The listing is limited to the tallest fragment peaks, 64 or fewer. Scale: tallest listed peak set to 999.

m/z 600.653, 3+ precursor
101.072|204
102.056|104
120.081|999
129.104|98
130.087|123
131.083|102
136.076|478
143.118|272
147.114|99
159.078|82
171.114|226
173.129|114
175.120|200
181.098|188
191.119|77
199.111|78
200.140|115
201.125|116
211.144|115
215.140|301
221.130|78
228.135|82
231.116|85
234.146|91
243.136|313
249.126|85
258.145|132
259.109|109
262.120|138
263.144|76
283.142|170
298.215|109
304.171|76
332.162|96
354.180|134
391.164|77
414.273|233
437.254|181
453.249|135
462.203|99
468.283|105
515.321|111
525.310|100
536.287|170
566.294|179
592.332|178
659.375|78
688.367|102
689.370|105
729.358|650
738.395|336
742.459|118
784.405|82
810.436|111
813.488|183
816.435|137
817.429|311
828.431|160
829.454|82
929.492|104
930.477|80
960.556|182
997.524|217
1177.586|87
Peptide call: VAPGQAVTFTVYEYVR
Confidence: 99%
Modified residues: none
Bond coverage: 8 of 15
Source protein: Succinate/fumarate mitochondrial transporter (SFC1, P33303)
Assigned peaks: 120.081 -> imm(F), 729.358 -> y5, 136.076 -> imm(Y), 143.118 -> a2, 171.114 -> b2, 101.072 -> imm(Q), 175.120 -> y1, 437.254 -> y3, 566.294 -> y4, 283.142 -> int PGQ, 828.431 -> y6, 453.249 -> b5, 354.180 -> int APGQ, 102.056 -> imm(E), 1177.586 -> y9

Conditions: The sample was prepared from Saccharomyces cerevisiae. Sample details: material: mitochondria; genotype: fmp40 deletion; method: Orbitrap Exploris 480, DDA positive mode. The peptides come from proteins digested with trypsin. Precursor fragmentation: HCD.